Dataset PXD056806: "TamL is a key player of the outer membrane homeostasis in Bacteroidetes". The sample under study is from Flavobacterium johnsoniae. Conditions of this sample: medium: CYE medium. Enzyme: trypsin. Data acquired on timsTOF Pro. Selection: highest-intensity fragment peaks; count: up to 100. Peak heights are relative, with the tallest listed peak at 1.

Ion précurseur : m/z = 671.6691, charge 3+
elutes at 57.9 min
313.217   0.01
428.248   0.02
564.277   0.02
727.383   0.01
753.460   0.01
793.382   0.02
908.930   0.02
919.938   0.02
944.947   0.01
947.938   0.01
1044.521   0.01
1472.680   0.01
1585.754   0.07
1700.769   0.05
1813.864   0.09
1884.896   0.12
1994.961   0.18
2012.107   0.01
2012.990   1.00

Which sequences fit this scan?
KAIDLSEEERDYFLER, secure, 99%

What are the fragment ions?
* 428.25 = b4+
* 564.28 = y8++
* 727.38 = y5+
* 793.38 = y12++
* 919.94 = b15++
* 1472.68 = y11+
* 1585.75 = y12+
* 1700.77 = y13+
* 1813.86 = y14+
* 1884.90 = y15+
* 2012.99 = prec+